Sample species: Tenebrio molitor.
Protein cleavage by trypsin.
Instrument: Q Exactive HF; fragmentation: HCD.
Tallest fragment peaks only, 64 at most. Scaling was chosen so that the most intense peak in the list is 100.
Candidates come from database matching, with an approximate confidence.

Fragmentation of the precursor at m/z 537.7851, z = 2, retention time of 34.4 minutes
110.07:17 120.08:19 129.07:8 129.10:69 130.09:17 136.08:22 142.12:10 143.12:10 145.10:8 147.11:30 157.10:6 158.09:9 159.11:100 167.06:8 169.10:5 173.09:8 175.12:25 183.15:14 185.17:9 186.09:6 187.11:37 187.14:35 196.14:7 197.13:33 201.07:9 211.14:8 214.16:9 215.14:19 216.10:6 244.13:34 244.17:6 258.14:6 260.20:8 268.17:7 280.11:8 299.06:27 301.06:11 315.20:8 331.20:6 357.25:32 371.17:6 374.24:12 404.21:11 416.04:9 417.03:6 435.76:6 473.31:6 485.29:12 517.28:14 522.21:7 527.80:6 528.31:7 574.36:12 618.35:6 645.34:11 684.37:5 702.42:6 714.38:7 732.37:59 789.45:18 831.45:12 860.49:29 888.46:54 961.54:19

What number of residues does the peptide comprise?
11 residues in total.

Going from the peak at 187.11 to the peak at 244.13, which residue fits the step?
Observed difference: 57.02. Matching residue: glycine (G). Residue mass: 57.02.

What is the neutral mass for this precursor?
Applying (m/z − 1.00728) × 2 yields 1073.556 Da.

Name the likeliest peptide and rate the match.
SVGVSGAC(+57.02)PLK 0.99

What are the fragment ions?
a2: 159.11
y1-H2O: 129.10
y7: 732.37
y9: 888.46
b2: 187.11
b3: 244.13
y3: 357.25
y1: 147.11
y1-NH3: 130.09
y4: 517.28
y8: 831.45
y6: 645.34
y2: 260.20
SGA internal: 216.10
C(+57.02)PL internal: 371.17
b2-H2O: 169.10
Apparently also in the isolation window: ITASQTVNIK [z=2] - b2 215.14, y3 374.24, y4 473.31, y6 702.42, y7 789.45, y8 860.49, y9 961.54